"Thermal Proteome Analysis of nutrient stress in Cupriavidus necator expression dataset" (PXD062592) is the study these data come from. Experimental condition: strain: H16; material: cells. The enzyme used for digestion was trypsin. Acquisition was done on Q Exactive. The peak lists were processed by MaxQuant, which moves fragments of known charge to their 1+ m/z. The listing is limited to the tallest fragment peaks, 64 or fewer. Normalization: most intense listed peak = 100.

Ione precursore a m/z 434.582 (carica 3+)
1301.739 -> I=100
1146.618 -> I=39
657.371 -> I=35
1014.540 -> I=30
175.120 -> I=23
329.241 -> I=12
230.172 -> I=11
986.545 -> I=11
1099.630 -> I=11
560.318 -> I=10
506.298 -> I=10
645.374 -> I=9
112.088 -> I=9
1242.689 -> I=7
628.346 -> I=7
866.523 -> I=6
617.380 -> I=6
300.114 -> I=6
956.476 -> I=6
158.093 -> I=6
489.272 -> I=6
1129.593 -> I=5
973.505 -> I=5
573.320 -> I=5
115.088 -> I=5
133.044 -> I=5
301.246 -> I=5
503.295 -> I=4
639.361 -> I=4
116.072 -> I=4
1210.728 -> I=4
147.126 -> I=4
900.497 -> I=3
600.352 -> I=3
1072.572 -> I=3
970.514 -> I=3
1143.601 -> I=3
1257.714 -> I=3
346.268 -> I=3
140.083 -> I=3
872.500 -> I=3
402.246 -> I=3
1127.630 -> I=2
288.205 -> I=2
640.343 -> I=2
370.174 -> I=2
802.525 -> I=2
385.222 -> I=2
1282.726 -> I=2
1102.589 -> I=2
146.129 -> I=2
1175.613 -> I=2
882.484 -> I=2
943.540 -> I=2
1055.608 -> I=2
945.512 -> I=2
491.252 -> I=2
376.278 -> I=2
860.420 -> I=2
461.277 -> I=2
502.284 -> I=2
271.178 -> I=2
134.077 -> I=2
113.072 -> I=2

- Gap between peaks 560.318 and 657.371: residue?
  Measured gap 97.053 versus residue mass 97.053: a match to proline (P).

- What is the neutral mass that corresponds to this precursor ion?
  M = (m/z − 1.00728) × 3 = 1300.724 Da.

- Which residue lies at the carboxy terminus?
  Arginine (R)

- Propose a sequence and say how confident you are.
  (tmt)-VC(cam)RPGTNIR (99%)

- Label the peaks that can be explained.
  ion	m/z
R-NH3 immonium	112.088
C(cam) immonium	133.044
y1-NH3	158.093
y1	175.120
cleaved tag	230.172
y2-NH3	271.178
y2	288.205
a1	301.246
b1	329.241
PGTN internal	370.174
y3-NH3	385.222
y3	402.246
a2	461.277
b2	489.272
y4	503.295
y5	560.318
a3	617.380
b3-NH3	628.346
y6-H2O	639.361
y6-NH3	640.343
b3	645.374
y6	657.371
a6	872.500
b6-H2O	882.484
b6	900.497
y8-NH3	956.476
y8	973.505
a7	986.545
b7	1014.540
a8	1099.630
b8	1127.630
prec	1301.739